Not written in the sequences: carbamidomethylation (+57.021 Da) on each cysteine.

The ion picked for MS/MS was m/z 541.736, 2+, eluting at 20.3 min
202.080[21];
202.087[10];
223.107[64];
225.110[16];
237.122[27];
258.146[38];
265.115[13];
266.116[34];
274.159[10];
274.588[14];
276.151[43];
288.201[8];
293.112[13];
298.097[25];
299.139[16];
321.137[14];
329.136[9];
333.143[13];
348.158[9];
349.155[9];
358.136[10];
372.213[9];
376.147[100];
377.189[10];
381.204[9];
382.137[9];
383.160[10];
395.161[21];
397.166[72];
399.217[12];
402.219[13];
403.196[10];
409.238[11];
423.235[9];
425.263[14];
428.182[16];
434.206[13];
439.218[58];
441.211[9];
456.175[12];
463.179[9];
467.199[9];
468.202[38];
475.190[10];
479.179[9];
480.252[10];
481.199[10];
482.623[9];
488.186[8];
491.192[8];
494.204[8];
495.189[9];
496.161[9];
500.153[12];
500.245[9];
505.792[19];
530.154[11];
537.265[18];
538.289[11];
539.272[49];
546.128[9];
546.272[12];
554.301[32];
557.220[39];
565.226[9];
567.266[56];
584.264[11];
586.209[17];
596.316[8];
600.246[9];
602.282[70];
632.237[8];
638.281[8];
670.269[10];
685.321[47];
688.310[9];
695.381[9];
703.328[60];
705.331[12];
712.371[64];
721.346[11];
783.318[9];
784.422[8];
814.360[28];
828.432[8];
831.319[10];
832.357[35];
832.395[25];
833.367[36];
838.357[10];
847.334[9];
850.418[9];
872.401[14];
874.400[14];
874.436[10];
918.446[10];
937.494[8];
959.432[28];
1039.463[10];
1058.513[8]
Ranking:
- SYETYYEK | secure, 99%
Mods: none
Explained intensity: 30%
From protein: Catechol O-methyltransferase domain-containing protein 1 (LOC113057174, A0A6P6L6G7)
Position in protein: 166-173
Precursor neutral mass: 1081.457 Da
Marked peaks: a2 at 223.107, y2-H2O at 258.146, y2 at 276.151, internal TYY at 428.182, y3 at 439.218, internal YYE at 456.175, b4-H2O at 463.179, b4 at 481.199, internal YETY at 557.220, y4-H2O at 584.264, y4 at 602.282, y5-H2O at 685.321, y5 at 703.328, y6-H2O at 814.360, y6 at 832.357, y6 isotope at 833.367

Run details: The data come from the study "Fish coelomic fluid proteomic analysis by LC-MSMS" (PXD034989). Proteins were cut into peptides with trypsin. Instrument of acquisition: timsTOF Pro.